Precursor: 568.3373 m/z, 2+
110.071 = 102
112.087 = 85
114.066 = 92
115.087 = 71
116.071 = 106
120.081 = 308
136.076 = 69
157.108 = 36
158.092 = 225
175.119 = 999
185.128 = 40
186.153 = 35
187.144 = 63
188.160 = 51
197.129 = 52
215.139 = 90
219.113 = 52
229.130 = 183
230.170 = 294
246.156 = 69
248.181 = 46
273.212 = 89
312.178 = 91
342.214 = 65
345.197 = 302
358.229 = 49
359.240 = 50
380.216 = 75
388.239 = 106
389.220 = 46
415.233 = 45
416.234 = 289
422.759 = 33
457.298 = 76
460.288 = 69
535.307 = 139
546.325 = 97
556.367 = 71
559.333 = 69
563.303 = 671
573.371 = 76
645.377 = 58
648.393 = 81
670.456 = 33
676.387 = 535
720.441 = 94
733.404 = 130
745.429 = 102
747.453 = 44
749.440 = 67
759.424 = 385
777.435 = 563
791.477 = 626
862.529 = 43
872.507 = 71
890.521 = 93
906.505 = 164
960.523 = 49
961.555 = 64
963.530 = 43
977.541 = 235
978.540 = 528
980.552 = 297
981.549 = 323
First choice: (+229.16)-DAFLTLAR
Chance of being right: 99%
Theoretical neutral mass: 1134.6600 Da
Precursor error: +0.0 ppm
Order taken from the database: none
Fragment matches:
| m/z | ion |
|---|---|
| 112.09 | immonium R-NH3 |
| 120.08 | immonium F |
| 157.11 | y(1)-H2O |
| 158.09 | y(1)-NH3 |
| 175.12 | y(1) |
| 185.13 | LA internal |
| 187.14 | LT-CO internal |
| 197.13 | LT-H2O internal |
| 215.14 | LT internal |
| 219.11 | AF internal |
| 229.13 | y(2)-NH3 |
| 230.17 | intact tag |
| 246.16 | y(2) |
| 342.21 | y(3)-NH3 |
| 345.20 | b(1) |
| 359.24 | y(3) |
| 388.24 | a(2) |
| 416.23 | b(2) |
| 460.29 | y(4) |
| 535.31 | a(3) |
| 559.33 | prec-H2O 2+ |
| 563.30 | b(3) |
| 573.37 | y(5) |
| 648.39 | a(4) |
| 676.39 | b(4) |
| 720.44 | y(6) |
| 749.44 | a(5) |
| 759.42 | b(5)-H2O |
| 777.44 | b(5) |
| 791.48 | y(7) |
| 862.53 | a(6) |
| 872.51 | b(6)-H2O |
| 890.52 | b(6) |
| 961.56 | b(7) |

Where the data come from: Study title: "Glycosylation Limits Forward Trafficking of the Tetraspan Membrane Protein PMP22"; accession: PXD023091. The specimen is from Homo sapiens. Peptides were generated by digestion with trypsin. Note that fragmentation was by HCD.